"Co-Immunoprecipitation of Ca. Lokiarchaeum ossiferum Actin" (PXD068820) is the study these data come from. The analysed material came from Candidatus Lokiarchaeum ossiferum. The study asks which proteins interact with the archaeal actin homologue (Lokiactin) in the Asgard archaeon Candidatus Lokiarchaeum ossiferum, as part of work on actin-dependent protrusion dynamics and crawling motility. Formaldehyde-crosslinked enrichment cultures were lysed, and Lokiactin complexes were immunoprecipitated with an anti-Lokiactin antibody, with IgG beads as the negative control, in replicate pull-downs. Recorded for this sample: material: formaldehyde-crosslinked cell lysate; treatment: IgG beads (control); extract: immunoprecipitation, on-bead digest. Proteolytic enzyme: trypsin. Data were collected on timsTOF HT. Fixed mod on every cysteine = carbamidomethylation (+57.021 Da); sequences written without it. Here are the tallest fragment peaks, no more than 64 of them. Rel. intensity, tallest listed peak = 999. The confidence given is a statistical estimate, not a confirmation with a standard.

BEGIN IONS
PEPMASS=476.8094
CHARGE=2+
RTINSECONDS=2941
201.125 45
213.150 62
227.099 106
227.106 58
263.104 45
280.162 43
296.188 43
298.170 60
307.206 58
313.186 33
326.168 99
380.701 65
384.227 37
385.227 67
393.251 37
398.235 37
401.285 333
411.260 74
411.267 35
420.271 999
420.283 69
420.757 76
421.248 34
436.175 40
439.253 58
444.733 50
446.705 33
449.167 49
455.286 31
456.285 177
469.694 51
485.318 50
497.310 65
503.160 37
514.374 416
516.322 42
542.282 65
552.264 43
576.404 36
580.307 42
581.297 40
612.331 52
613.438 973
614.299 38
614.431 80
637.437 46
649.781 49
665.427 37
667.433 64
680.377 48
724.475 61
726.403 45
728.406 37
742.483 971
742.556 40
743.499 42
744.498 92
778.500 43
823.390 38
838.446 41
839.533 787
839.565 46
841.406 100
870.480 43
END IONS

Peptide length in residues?
Residues: 8.

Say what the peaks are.
326.168 [int(PEV)], 401.285 [y3], 411.260 [a4], 411.267 [y7-H2O 2+], 420.271 [y7 2+], 421.248 [b4-H2O], 439.253 [b4], 455.286 [int(EVIL)], 514.374 [y4], 613.438 [y5], 665.427 [b6], 724.475 [y6-H2O], 742.483 [y6], 778.500 [b7], 839.533 [y7]

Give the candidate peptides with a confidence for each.
IPEVILLR, probability 99%

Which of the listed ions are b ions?
b4, b6 and b7.

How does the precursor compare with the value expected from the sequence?
The m/z should be 476.8131 in theory, so the error is -7.8 ppm.

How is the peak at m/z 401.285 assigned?
m/z 401.285 is assigned as y3, that is, the last 3 residues (LLR), charge 1+.